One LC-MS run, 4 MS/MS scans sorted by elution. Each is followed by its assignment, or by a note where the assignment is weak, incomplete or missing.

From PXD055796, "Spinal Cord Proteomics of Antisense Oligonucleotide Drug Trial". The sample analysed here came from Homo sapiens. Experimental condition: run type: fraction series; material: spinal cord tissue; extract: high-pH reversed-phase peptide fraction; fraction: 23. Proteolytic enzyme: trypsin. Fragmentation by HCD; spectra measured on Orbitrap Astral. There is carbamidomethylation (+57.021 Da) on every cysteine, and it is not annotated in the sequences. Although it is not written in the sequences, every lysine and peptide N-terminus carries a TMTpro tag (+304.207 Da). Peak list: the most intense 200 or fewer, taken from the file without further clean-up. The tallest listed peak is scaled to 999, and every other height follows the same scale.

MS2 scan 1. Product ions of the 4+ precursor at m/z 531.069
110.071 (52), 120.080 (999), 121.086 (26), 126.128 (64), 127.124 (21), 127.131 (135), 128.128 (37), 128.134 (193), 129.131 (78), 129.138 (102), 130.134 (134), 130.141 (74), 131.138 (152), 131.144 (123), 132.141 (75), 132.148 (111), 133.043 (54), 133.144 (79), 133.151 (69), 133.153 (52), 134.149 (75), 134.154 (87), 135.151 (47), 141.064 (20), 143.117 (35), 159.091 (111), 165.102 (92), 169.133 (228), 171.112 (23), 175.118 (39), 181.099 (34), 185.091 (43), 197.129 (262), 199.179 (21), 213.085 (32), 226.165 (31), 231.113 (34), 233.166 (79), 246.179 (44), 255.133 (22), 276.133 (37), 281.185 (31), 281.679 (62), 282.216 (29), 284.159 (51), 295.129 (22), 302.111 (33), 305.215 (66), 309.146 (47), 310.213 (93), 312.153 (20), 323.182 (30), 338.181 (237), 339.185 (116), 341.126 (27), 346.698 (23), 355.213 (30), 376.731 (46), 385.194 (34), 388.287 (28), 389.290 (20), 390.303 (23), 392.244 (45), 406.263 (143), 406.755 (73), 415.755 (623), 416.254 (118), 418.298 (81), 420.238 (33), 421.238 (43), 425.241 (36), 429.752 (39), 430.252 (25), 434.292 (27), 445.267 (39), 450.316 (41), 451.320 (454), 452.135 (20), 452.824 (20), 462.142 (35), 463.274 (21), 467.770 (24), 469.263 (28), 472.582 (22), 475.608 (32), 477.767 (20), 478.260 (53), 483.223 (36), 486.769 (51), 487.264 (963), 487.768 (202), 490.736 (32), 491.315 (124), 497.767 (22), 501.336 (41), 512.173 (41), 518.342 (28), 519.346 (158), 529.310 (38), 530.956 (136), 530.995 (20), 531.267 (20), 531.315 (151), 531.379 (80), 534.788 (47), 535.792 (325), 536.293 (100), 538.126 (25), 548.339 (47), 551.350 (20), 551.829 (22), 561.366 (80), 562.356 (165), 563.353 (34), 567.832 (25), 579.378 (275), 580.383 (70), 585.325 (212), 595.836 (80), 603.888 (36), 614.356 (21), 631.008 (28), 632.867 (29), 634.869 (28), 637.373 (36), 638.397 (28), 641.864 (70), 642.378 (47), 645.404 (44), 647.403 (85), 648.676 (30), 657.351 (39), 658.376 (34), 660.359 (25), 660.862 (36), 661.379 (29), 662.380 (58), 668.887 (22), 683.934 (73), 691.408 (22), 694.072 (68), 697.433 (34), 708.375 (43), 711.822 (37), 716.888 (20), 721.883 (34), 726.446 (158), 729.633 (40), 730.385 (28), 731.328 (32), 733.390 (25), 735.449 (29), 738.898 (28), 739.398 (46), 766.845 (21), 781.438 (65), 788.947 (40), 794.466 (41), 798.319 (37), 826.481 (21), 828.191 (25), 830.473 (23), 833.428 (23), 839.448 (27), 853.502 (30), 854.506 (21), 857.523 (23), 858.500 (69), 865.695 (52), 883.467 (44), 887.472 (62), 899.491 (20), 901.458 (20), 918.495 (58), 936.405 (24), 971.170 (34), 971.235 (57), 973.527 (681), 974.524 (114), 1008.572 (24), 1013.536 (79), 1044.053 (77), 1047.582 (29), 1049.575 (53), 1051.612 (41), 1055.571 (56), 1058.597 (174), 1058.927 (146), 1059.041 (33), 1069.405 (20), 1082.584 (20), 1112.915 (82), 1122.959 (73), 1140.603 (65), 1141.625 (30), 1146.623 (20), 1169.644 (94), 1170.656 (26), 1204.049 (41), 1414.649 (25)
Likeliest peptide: SVGNT[-18.0106]IDPVILFQK - 0.70; alternatively SVGNTID[-18.0106]PVILFQK - 0.15
The fragments leave the site open.
Annotation for the leading candidate: 120.08: immonium F, 121.09: immonium F isotope, 126.13: reporter ion, 127.12: reporter ion, 127.13: reporter ion, 128.13: reporter ion, 128.13: reporter ion, 129.13: reporter ion, 129.14: reporter ion, 130.13: reporter ion, 130.14: reporter ion, 131.14: reporter ion, 131.14: reporter ion, 132.14: reporter ion, 132.15: reporter ion, 133.14: reporter ion, 133.15: reporter ion, 133.15: reporter ion, 134.15: reporter ion, 134.15: reporter ion, 135.15: reporter ion, 226.17: y1 2+, 281.68: y2-NH3 2+, 305.22: cleaved tag, 310.21: int(PVI), 312.15: int(T[-18.0106]ID), 355.21: y3-NH3 2+, 392.24: b1, 425.24: int(IDPV), 434.29: y1-NH3, 451.32: y1, 491.32: b2, 548.34: b3, 561.37: y2-H2O, 562.36: y2-NH3, 579.38: y2, 580.38: y2 isotope, 662.38: b4, 726.45: y3, 858.50: b6, 973.53: b7, 974.52: b7 isotope, 1169.64: b9, 1170.66: b9 isotope

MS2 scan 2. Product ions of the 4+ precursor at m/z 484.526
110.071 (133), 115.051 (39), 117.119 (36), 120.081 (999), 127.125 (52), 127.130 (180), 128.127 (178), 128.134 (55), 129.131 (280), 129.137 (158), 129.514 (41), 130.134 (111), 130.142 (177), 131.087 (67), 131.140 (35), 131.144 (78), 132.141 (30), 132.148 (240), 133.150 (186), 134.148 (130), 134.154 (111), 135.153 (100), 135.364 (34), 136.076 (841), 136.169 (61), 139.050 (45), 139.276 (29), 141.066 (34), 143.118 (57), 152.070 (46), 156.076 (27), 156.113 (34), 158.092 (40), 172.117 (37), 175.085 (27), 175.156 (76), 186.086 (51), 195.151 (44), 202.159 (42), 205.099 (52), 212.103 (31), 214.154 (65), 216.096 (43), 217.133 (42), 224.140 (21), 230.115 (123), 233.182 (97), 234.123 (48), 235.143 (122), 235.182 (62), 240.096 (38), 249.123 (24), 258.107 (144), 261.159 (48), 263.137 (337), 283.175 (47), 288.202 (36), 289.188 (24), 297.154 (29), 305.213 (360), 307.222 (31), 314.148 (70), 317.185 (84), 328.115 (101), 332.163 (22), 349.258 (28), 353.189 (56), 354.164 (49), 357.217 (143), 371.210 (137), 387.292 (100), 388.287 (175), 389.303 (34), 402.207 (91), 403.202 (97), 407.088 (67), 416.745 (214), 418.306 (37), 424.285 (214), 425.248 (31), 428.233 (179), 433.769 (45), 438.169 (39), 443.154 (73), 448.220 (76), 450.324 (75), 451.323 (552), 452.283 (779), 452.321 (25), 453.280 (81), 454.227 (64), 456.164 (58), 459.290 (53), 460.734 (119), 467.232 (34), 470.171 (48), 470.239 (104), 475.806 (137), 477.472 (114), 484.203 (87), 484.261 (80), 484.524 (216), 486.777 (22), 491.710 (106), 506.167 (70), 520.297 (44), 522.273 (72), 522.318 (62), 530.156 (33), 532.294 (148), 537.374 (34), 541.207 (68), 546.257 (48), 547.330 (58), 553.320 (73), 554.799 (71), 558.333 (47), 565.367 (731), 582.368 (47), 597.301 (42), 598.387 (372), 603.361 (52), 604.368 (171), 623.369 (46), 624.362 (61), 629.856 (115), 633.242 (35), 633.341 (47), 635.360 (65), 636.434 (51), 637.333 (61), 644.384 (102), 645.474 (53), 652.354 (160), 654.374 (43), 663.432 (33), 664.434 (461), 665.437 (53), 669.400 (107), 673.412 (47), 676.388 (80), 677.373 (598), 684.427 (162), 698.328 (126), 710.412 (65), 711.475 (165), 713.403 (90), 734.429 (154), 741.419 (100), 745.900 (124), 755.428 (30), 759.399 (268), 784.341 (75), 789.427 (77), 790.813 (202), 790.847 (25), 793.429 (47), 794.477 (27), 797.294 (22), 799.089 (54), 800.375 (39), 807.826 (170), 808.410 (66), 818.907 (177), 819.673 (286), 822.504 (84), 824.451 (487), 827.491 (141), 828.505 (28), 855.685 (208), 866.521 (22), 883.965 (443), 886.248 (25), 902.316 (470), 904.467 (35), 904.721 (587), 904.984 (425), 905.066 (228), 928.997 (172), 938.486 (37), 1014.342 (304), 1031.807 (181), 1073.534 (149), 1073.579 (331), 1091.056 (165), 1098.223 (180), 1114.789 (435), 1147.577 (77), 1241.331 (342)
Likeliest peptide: FLVYVANFD[-18.0106]EK - 0.45; alternatively FLVYVANFDE[-18.0106]K - 0.45
The fragments leave the site open.
Annotation for the leading candidate: 120.08: immonium F, 127.13: reporter ion, 127.13: reporter ion, 128.13: reporter ion, 128.13: reporter ion, 129.13: reporter ion, 129.14: reporter ion, 130.13: reporter ion, 130.14: reporter ion, 131.14: reporter ion, 131.14: reporter ion, 132.14: reporter ion, 132.15: reporter ion, 133.15: reporter ion, 134.15: reporter ion, 134.15: reporter ion, 135.15: reporter ion, 136.08: immonium Y, 305.21: cleaved tag, 424.29: a1, 448.22: int(YVAN), 451.32: y1, 452.28: b1, 484.52: precursor 4+, 537.37: a2, 554.80: y7 2+, 565.37: b2, 636.43: a3, 664.43: b3, 665.44: b3 isotope, 677.37: y3, 824.45: y4, 827.49: b4, 938.49: y5

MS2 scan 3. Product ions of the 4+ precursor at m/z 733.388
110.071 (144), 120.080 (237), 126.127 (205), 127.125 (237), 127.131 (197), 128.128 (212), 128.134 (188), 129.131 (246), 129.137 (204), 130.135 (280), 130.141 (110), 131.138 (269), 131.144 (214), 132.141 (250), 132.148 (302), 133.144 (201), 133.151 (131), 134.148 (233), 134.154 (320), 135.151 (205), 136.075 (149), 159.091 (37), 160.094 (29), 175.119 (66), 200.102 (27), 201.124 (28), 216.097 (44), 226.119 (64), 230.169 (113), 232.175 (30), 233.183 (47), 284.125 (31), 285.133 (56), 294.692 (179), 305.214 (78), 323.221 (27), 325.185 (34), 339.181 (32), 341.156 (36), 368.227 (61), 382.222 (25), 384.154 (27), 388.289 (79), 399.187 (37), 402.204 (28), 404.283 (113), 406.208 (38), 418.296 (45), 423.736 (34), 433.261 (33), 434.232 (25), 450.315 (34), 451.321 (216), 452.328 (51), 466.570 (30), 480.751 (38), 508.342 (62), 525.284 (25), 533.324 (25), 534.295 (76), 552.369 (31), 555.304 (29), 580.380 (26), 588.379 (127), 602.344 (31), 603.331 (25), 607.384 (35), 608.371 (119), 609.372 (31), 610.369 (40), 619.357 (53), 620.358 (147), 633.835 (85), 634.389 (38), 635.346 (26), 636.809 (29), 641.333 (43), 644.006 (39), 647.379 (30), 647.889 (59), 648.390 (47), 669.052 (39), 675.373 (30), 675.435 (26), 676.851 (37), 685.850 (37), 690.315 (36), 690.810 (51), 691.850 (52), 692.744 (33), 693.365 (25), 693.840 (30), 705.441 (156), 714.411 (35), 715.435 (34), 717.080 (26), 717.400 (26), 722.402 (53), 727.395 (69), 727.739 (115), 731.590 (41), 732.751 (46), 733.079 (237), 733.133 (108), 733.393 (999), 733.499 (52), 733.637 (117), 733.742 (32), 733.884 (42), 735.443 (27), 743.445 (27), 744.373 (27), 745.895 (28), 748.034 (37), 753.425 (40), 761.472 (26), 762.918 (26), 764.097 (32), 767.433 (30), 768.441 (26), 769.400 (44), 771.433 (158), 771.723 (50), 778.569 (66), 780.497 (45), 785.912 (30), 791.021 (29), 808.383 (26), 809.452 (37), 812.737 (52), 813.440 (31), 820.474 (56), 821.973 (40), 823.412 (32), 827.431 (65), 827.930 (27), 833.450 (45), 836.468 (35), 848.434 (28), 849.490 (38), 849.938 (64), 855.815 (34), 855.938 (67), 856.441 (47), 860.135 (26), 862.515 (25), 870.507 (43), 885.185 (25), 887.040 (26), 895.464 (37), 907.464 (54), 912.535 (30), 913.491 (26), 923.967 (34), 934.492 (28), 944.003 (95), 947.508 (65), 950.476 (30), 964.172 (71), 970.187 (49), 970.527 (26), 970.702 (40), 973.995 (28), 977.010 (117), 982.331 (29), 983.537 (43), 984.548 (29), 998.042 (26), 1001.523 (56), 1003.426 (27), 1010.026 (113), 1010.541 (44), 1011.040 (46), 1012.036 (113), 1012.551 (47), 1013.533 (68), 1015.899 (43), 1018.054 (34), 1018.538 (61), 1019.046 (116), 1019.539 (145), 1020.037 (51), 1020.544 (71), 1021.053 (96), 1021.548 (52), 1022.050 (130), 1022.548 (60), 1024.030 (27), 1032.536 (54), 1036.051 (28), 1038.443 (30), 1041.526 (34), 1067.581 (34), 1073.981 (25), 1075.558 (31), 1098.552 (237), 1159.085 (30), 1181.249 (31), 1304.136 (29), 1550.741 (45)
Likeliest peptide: VGFYVNTFQSIAGLEENFHK + a sodium ion in place of a proton (+21.982 Da) (site open) - 0.90
Annotation: 110.07: immonium H, 120.08: immonium F, 126.13: reporter ion, 127.13: reporter ion, 127.13: reporter ion, 128.13: reporter ion, 128.13: reporter ion, 129.13: reporter ion, 129.14: reporter ion, 130.14: reporter ion, 130.14: reporter ion, 131.14: reporter ion, 131.14: reporter ion, 132.14: reporter ion, 132.15: reporter ion, 133.14: reporter ion, 133.15: reporter ion, 134.15: reporter ion, 134.15: reporter ion, 135.15: reporter ion, 136.08: immonium Y, 294.69: y2 2+, 305.21: cleaved tag, 368.23: y3 2+, 404.28: b1, 451.32: y1, 452.33: y1 isotope, 580.38: a3, 588.38: y2, 608.37: b3, 609.37: b3 isotope, 641.33: y8-H2O 2+, 676.85: y9-H2O 2+, 685.85: y9 2+, 735.44: y3, 743.45: a4, 753.43: b4-H2O, 771.43: b4, 785.91: y11 2+, 849.49: y4, 849.94: y12 2+, 870.51: b5, 974.00: y14 2+, 1067.58: b7-H2O

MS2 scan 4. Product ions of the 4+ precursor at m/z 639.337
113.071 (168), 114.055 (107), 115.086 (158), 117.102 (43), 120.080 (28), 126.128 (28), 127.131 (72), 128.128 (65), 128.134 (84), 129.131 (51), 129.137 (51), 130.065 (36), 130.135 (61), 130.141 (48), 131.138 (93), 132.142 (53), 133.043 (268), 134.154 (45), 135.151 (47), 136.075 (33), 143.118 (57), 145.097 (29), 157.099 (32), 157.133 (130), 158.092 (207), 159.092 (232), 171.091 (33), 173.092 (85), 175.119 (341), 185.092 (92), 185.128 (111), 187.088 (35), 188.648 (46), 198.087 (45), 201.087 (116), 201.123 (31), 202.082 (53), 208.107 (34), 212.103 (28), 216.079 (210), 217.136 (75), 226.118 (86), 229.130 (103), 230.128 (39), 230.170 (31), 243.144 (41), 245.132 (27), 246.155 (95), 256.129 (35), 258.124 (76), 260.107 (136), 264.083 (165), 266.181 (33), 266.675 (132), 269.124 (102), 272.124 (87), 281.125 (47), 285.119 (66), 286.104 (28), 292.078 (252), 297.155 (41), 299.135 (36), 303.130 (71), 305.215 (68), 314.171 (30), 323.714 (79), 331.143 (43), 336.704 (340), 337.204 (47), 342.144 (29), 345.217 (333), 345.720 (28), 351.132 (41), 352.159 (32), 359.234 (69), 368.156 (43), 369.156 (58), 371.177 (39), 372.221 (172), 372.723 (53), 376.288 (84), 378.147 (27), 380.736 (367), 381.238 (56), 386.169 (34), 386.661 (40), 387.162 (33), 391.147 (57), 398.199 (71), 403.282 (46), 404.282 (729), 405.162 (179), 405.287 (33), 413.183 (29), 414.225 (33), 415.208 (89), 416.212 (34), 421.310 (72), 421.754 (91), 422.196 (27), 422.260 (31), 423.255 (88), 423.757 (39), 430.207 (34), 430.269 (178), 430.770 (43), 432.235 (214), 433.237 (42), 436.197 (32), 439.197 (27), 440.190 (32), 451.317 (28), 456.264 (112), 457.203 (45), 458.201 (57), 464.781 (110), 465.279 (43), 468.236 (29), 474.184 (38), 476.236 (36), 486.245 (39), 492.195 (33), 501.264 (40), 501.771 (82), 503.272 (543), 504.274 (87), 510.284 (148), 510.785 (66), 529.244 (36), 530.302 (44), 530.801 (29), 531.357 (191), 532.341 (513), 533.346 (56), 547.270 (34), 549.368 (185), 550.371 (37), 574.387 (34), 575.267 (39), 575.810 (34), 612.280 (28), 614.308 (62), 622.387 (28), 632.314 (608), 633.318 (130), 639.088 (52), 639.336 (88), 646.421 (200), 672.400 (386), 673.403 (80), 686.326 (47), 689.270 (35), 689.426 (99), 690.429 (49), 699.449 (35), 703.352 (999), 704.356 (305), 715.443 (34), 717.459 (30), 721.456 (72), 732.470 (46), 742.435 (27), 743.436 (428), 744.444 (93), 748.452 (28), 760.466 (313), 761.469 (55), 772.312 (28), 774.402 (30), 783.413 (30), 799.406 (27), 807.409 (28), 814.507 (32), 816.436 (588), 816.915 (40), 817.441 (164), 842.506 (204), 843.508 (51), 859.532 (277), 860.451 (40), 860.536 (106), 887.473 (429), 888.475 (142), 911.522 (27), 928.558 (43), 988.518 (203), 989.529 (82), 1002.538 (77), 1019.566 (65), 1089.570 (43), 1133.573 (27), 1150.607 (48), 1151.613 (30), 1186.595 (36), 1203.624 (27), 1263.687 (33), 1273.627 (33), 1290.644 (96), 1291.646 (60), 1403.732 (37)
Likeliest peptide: VQ[+0.9840]RAVCMLSNTTAIAEAWAR isolated at M+1 - 0.90
Formula: C103[13C]7H182N30[15N]2O33S2
Calculated mass: 2552.3164 Da
Annotation: 126.13: reporter ion, 127.13: reporter ion, 128.13: reporter ion, 128.13: reporter ion, 129.13: reporter ion, 129.14: reporter ion, 130.14: reporter ion, 130.14: reporter ion, 131.14: reporter ion, 132.14: reporter ion, 133.04: immonium C(cam), 134.15: reporter ion, 135.15: reporter ion, 145.10: int(TA-CO), 157.13: int(AI-CO), 158.09: y1-NH3, 159.09: immonium W, 173.09: int(TA), 175.12: y1, 185.13: int(AI), 201.09: int(AE), 201.12: int(LS), 202.08: int(SN), 208.11: y3-NH3 2+, 217.14: int(ML-CO), 229.13: y2-NH3, 230.13: int(AW-CO), 245.13: int(ML), 246.16: y2, 258.12: int(AW), 260.11: int(VC), 264.08: int(CM-CO), 272.12: int(AEA), 285.12: int(SNT-H2O), 292.08: int(CM), 303.13: int(SNT), 305.22: cleaved tag, 314.17: int(IAE), 331.14: int(AVC), 336.70: b3-NH3 2+, 337.20: b3-NH3 2+ isotope, 345.22: b3 2+, 345.72: b3 2+ isotope, 372.22: b4-NH3 2+, 372.72: b4-NH3 2+ isotope, 376.29: a1, 380.74: b4 2+, 381.24: b4 2+ isotope, 391.15: int(VCM), 404.28: b1, 405.16: int(CML), 405.29: b1 isotope, 414.23: y3-H2O, 415.21: y3-NH3, 416.21: int(LSNT), 421.75: b5-NH3 2+, 422.26: b5-NH3 2+ isotope, 430.27: b5 2+, 430.77: b5 2+ isotope, 432.24: y3, 433.24: y3 isotope, 458.20: int(AEAW), 486.25: y4-NH3, 492.20: int(CMLS), 501.77: b6-NH3 2+, 503.27: y4, 504.27: y4 isotope, 510.28: b6 2+, 510.79: b6 2+ isotope, 575.81: b7 2+, 614.31: y5-H2O, 632.31: y5, 633.32: y5 isotope, 639.09: precursor 4+, 639.34: precursor 4+ isotope, 672.40: b3-NH3, 673.40: b3-NH3 isotope, 686.33: y6-NH3, 689.43: b3, 690.43: b3 isotope, 703.35: y6, 704.36: y6 isotope, 732.47: a4, 743.44: b4-NH3, 744.44: b4-NH3 isotope, 760.47: b4, 761.47: b4 isotope, 774.40: b11-H2O 2+, 783.41: b11 2+, 799.41: y7-NH3, 816.44: y7, 817.44: y7 isotope, 842.51: b5-NH3, 843.51: b5-NH3 isotope, 859.53: b5, 860.45: b13-H2O 2+, 860.54: b5 isotope, 887.47: y8, 888.48: y8 isotope, 988.52: y9, 989.53: y9 isotope, 1002.54: b6-NH3, 1019.57: b6, 1089.57: y10, 1133.57: b7-NH3, 1150.61: b7, 1151.61: b7 isotope, 1186.60: y11-NH3, 1263.69: b8, 1273.63: y12-NH3, 1290.64: y12, 1291.65: y12 isotope, 1403.73: y13